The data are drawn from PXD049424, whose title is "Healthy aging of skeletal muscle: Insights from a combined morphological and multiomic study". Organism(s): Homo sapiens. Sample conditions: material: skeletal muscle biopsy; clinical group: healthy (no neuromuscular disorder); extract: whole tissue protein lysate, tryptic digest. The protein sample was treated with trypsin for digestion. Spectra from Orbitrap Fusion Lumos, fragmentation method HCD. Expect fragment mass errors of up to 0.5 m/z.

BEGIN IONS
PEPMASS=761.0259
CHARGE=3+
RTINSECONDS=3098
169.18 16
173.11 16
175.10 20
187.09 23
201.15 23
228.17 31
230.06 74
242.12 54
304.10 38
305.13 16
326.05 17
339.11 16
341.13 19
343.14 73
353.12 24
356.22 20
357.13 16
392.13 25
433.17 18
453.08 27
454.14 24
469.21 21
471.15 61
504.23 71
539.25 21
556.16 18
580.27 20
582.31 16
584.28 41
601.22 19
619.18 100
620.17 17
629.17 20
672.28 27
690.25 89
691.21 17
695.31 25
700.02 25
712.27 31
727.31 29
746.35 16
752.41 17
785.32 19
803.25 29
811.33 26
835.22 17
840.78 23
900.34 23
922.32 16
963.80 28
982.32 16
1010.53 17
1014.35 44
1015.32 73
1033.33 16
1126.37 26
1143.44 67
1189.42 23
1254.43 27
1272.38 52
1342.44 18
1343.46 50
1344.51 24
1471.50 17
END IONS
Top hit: NDLQLQVQAEQD[Dehydrated]NLADAEER (80%) or NDLQLQVQAE[Dehydrated]QDNLADAEER (5%)
The site of the modification is ambiguous.
Protein match: Myosin-7 (MYH7, P12883)
Protein's organism: Homo sapiens
Measured neutral mass: 2280.056 Da
Fragment annotation, assuming the first:
175.10: y1+
230.06: b2+
304.10: y2+
326.05: b3-NH3+
343.14: b3+
433.17: y3+
453.08: b4-H2O+
471.15: b4+
504.23: y4+
584.28: b5+
601.22: y5-H2O+
619.18: y5+
620.17: y5+ isotope
672.28: y6-H2O+ or y12++
690.25: y6+
691.21: y6+ isotope
695.31: b6-NH3+
712.27: b6+
785.32: y14++ or y7-H2O+
803.25: y7+
811.33: b7+
900.34: y8-NH3+
922.32: b8-NH3+
1010.53: b9+
1014.35: y9+
1254.43: y11-NH3+
1342.44: y12+